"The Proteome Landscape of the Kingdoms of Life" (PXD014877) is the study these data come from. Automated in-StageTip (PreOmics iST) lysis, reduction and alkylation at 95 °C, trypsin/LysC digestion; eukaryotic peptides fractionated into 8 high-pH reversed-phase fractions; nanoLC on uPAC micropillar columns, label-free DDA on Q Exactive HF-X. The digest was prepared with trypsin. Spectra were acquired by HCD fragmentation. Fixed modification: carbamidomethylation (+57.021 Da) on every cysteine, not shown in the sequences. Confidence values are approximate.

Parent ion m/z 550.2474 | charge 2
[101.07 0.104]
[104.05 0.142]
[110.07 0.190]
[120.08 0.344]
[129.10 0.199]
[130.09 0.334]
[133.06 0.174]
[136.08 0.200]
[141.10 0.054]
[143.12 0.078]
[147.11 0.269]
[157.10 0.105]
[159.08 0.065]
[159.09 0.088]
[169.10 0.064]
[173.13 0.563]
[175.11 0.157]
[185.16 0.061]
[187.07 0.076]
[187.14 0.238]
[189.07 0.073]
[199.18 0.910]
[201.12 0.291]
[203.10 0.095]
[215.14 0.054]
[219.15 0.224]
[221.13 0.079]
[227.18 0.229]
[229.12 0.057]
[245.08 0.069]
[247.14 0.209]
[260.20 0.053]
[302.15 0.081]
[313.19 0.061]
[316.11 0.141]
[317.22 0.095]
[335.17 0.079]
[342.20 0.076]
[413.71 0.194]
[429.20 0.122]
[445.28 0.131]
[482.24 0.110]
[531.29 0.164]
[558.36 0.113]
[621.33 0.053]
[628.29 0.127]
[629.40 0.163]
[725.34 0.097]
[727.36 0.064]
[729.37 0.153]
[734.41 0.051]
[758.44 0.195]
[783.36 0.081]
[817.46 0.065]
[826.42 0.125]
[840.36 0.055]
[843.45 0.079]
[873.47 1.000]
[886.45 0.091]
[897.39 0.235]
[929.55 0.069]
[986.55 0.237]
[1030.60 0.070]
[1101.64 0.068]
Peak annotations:
y1 +K	147.11
y3 +GM	335.17
y4 +F	482.24
y6 +GW	725.34
y7 +D	840.36
y8 +G	897.39
b2 +TT	203.10
y1-H2O	129.10
y1-NH3	130.09
a2	175.11
M immonium	104.05
F immonium	120.08
W immonium	159.09
Putative peptide: TTGDGWFGMK (very high)
PTMs: none | Molecular formula: C49H70N12O15S | Monoisotopic mass: 1098.4804 Da | Precursor error: -0.2 ppm | Share of listed intensity explained: 21% | Backbone bonds with an ion: 6 of 9 | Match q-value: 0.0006 | Source protein: Deoxynucleotidyltransferase terminal interacting protein 2 (DNTTIP2, A0A8V0ZY18) | Position in protein: 682-691 | Residues whose order the peaks leave open: G5-W6, G8-M9
Likely co-fragmented peptide: LLDEAIQAVK, charge 2, m/z 550.32; its peaks: b2 227.18, y3 317.22, b3 342.20, y4 445.28, y5 558.36, y6 629.40, y7 758.44, y8 873.47, y9 986.55